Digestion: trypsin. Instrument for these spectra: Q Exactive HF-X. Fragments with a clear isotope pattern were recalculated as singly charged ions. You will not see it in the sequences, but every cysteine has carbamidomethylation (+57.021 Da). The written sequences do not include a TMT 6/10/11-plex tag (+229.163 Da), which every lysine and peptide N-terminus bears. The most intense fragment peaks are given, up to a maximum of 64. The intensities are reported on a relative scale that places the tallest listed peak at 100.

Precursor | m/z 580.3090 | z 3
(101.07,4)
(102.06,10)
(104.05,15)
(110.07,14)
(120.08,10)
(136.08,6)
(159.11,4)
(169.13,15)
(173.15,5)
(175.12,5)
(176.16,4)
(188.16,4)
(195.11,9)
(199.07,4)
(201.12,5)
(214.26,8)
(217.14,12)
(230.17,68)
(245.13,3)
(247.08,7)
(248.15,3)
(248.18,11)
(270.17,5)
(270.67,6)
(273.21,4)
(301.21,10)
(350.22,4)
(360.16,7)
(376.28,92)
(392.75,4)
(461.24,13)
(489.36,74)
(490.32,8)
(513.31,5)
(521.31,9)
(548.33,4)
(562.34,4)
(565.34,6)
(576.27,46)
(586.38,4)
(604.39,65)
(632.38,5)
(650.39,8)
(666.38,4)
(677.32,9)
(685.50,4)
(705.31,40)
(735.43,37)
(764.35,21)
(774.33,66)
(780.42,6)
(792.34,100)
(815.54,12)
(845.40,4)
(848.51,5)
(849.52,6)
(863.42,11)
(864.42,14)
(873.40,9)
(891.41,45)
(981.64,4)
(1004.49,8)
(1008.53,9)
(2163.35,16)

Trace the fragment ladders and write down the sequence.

The precursor sits at m/z 580.3090 with charge 3+, so the neutral mass is 1737.905 Da.

Reading from the C-terminal end, the y series starts at water plus a proton (19.018):
y1 376.28: +357.26 = K(+229.16)
y2 489.36: +113.08 = L/I
y3 604.39: +115.03 = D
y4 735.43: +131.04 = M
y5 848.51: +113.08 = L/I
The last y ion falls 890.40 short of MH+, which corresponds to a gap of unknown composition

For the b series, read from the N-terminus and start from a proton (1.007):
b1 301.21: +300.20 = A with the terminal +229.16
b2 461.24: +160.03 = C(+57.02)
b3 576.27: +115.03 = D
b4 705.31: +129.04 = E
b5 792.34: +87.03 = S
b6 891.41: +99.07 = V
b7 1004.49: +113.08 = L/I

The matching sequence is ACDESVLMDLK, which has a calculated mass of 1737.905 Da. Caveat: nothing in these steps tells L from I.

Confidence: 99%
Annotation: 376.28 = y1, 489.36 = y2, 604.39 = y3, 735.43 = y4, 848.51 = y5, 301.21 = b1, 461.24 = b2, 576.27 = b3, 705.31 = b4, 792.34 = b5, 891.41 = b6, 1004.49 = b7, 586.38 = y3-H2O, 774.33 = b5-H2O, 873.40 = b6-H2O, 273.21 = a1, 677.32 = a4, 764.35 = a5, 863.42 = a6, 217.14 = internal LM-CO, 245.13 = internal LM, 247.08 = internal MD, 360.16 = internal LMD, 102.06 = imm E, 104.05 = imm M, 230.17 = intact tag